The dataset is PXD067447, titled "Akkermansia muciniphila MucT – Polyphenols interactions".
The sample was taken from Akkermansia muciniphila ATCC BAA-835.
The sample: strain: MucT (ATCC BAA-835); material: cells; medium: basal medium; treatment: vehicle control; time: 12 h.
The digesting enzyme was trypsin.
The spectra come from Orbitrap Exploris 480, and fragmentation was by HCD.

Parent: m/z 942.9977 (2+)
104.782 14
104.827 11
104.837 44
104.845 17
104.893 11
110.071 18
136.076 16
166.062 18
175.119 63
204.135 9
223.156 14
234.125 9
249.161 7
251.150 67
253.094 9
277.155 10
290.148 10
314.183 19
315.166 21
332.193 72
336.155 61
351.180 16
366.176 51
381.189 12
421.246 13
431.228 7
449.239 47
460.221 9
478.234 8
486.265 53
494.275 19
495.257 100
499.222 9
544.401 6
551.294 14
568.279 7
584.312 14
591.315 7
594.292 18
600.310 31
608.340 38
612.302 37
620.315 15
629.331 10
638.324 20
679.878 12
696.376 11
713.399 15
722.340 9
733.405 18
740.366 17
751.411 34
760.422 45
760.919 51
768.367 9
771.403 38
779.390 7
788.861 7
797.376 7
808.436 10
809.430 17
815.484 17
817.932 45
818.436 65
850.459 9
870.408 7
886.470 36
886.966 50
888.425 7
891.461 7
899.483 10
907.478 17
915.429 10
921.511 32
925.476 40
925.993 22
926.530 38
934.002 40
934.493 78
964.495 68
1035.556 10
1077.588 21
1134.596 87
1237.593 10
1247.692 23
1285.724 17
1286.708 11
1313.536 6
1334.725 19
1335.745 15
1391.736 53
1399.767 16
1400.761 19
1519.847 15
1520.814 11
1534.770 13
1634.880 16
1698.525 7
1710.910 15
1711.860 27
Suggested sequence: LHDKGSIGIGGHINPVDR
Confidence: probable, 90%
Formula: C81H133N27O25 | Theoretical neutral mass: 1883.9966 Da | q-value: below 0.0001 | Protein: Phosphoesterase (Amuc_2046, B2UP85) | Neutral mass: 1883.981 Da
Fragment ions: imm(H) at 110.071; y1 at 175.119; a2 at 223.156; b2 at 251.150; HD internal at 253.094; y2 at 290.148; GSIG internal at 315.166; b3 at 366.176; HDK internal at 381.189; y4 at 486.265; b4 at 494.275; b5 at 551.294; y5 at 600.310; b6-H2O at 620.315; b6 at 638.324; y14++ at 696.376; y6 at 713.399; b7-H2O at 733.405; b7 at 751.411; y15++ at 760.422; y15++ isotope at 760.919; b8 at 808.436; y16-NH3++ at 809.430; y16++ at 817.932; y16++ isotope at 818.436; y7 at 850.459; y17++ at 886.470; y17++ isotope at 886.966; y8 at 907.478; b9 at 921.511; p-H2O++ at 934.002; p-NH3++ at 934.493; y9 at 964.495; b11 at 1035.556; y10 at 1077.588; y11 at 1134.596; y12 at 1247.692; b13 at 1285.724; y13 at 1334.725; y14 at 1391.736; b14 at 1399.767; b14 isotope at 1400.761; y15 at 1519.847; y16 at 1634.880; b17 at 1710.910